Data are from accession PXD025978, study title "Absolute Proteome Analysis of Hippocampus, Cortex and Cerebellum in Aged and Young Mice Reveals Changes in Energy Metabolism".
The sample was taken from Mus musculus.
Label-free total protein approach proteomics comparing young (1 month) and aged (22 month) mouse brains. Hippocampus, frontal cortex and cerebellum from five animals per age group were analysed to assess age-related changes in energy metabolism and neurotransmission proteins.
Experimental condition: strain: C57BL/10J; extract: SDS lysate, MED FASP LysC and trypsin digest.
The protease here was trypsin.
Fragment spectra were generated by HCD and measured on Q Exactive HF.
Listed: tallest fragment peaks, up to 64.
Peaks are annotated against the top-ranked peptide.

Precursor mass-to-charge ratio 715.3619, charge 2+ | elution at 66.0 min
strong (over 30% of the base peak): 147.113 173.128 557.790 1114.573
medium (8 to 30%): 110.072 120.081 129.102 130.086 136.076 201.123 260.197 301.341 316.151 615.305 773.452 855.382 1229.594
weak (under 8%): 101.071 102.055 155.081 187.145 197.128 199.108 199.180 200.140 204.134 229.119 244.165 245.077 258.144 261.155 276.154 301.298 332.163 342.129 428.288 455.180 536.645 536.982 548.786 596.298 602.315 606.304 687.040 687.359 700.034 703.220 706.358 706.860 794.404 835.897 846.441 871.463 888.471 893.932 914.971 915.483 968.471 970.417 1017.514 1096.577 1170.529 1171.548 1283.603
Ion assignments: 102.055 immonium E; 129.102 y1-H2O; 130.086 y1-NH3; 147.113 y1; 173.128 a2; 201.123 b2; 229.119 internal-LD; 245.077 internal-ED; 260.197 y2; 316.151 b3; 342.129 internal-DPE; 548.786 y9-H2O++; 557.790 y9++; 606.304 y10-H2O++; 615.305 y10++; 706.358 precursor-H2O++; 706.860 precursor-H2O++ 13C; 773.452 y6; 871.463 y7-NH3; 888.471 y7; 1017.514 y8; 1096.577 y9-H2O; 1114.573 y9; 1170.529 b10; 1229.594 y10; 1283.603 b11
Peptide candidates:
1) SLDPEDIRDELK (prob. 0.99)
Molecular formula: C60H100N16O24 | Calculated mass: 1428.7096 Da | Precursor error: -0.3 ppm | Intensity explained: 68% | Bonds covered: 7 of 11 | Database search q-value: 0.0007 | From protein: Metabotropic glycine receptor (Gpr158, Q8C419) | Position in protein: 708-719 | Termini: one end was not made by the enzyme | Stretches of unproven order: S1-L2, I7-E10